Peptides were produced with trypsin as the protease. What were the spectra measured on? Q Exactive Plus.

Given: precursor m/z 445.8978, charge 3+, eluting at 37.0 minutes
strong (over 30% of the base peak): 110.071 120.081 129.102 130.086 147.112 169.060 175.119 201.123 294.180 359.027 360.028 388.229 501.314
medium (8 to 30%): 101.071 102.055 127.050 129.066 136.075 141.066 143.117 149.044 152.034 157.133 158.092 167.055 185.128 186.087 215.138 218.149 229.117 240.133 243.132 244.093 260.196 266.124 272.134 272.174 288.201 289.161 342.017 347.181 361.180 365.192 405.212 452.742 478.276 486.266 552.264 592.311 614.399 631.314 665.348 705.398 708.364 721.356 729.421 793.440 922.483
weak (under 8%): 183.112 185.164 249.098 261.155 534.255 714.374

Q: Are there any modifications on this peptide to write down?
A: Nope.

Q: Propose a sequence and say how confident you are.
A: GQDLEKLEEFK (confidence 0.99)

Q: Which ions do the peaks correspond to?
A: 101.071 = Imm-Q; 102.055 = Imm-E; 120.081 = Imm-F; 129.102 = y1-H2O; 130.086 = y1-NH3; 147.112 = y1; 158.092 = a2; 169.060 = b2-NH3; 186.087 = b2; 294.180 = y2; 405.212 = y3-H2O; 452.742 = y7-H2O 2+; 534.255 = y4-H2O; 552.264 = y4; 631.314 = y10-NH3 2+; 665.348 = y5; 793.440 = y6; 922.483 = y7

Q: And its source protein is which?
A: Chalcone isomerase domain-containing protein (PHATRDRAFT_48449, B7G763), residues 174 to 184.

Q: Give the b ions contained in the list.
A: b2.

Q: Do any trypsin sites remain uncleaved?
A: 1, located after K6.

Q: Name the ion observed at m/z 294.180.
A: The annotation at m/z 294.180 is y2, which stands for the last 2 residues (FK), charge 1+.